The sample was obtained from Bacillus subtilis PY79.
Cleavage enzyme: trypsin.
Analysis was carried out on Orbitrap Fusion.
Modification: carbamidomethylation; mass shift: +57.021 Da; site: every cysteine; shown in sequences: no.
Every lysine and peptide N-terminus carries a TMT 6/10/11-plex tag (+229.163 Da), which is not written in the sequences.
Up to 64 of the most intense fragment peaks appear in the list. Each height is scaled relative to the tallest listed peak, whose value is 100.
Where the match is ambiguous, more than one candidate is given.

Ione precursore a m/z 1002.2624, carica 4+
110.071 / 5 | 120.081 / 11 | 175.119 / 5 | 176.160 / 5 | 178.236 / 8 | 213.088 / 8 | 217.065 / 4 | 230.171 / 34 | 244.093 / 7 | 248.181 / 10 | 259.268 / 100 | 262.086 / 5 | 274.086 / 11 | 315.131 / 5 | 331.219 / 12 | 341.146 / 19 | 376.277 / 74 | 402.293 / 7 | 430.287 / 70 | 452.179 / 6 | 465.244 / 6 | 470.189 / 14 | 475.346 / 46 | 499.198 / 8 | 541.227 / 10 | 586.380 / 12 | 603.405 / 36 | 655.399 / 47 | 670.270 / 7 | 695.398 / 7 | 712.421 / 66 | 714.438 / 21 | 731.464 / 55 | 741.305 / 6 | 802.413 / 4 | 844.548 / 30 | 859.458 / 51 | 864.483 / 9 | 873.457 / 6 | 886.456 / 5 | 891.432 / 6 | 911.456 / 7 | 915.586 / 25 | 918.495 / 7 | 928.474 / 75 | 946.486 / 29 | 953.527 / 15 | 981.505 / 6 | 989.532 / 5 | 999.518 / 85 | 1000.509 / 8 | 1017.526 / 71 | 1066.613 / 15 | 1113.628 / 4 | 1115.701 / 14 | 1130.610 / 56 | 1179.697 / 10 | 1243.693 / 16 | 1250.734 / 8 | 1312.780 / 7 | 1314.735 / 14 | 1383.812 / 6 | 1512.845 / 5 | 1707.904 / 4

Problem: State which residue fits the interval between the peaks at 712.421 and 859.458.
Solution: The gap equals 147.037 and corresponds to methionine (M) with oxidation, which has a residue mass of 147.035.

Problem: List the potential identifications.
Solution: TVPQGM[Oxidation]SALLAFNPDQEAEANEANM[Oxidation]LSAIQQVK
ID confidence: 99%

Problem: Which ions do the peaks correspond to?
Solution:
* 376.277 = y1
* 475.346 = y2
* 603.405 = y3
* 731.464 = y4
* 844.548 = y5
* 915.586 = y6
* 1115.701 = y8
* 981.505 = y16^2+
* 331.219 = b1
* 430.287 = b2
* 655.399 = b4
* 712.421 = b5
* 859.458 = b6
* 946.486 = b7
* 1017.526 = b8
* 1130.610 = b9
* 1243.693 = b10
* 1314.735 = b11
* 586.380 = y3-NH3
* 714.438 = y4-NH3
* 1312.780 = y10-CH4SO
* 1383.812 = y11-CH4SO
* 695.398 = b5-NH3
* 928.474 = b7-H2O
* 953.527 = b8-CH4SO
* 999.518 = b8-H2O
* 1000.509 = b8-NH3
* 1066.613 = b9-CH4SO
* 1179.697 = b10-CH4SO
* 1250.734 = b11-CH4SO
* 402.293 = a2
* 918.495 = a7
* 989.532 = a8
* 213.088 = int PD
* 244.093 = int DQ
* 262.086 = int NM[Oxidation]
* 315.131 = int EAN
* 341.146 = int PDQ
* 470.189 = int PDQE
* 541.227 = int PDQEA
* 670.270 = int PDQEAE
* 120.081 = F immonium
* 230.171 = cleaved tag

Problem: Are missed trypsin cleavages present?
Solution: No missed cleavages.

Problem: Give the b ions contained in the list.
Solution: b1, b2, b4, b5, b6, b7, b8, b9, b10 and b11.

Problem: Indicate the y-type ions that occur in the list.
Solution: y1, y2, y3, y4, y5, y6, y8 and y16.